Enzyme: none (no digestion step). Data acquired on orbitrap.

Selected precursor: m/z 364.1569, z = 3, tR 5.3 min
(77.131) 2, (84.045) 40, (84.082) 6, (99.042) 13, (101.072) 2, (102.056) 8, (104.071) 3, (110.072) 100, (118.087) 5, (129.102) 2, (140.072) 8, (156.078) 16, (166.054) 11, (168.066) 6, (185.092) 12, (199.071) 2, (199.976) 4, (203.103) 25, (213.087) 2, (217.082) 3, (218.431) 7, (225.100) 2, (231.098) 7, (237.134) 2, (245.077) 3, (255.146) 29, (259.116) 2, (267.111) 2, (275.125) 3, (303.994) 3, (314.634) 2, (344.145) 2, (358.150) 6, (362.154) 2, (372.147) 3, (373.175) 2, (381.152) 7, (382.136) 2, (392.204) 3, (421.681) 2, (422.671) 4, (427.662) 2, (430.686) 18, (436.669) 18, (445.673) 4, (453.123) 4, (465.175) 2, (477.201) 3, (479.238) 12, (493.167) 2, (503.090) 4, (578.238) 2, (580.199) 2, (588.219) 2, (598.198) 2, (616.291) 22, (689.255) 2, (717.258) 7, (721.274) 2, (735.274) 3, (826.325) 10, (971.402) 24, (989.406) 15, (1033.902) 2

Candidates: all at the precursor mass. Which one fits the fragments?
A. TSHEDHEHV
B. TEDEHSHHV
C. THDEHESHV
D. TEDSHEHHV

Choice B (TEDEHSHHV). b and y ions matched: 3 for A, 9 for B, 3 for C and 7 for D.

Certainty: 99%
Peak labels:
y1 118.087
y2 255.146
y3 392.204
y4 479.238
y5 616.291
y6^2+ 373.175
y7^2+ 430.686
y8 989.406
b2 231.098
y2-H2O 237.134
y7-H2O^2+ 421.681
y8-H2O 971.402
b2-H2O 213.087
a2 203.103
precursor-H2O^3+ 358.150
internal ED-CO 217.082
internal HS 225.100
internal ED 245.077
internal EH 267.111
internal HH 275.125
internal DEH 382.136
E-H2O immonium 84.045
E immonium 102.056
H immonium 110.072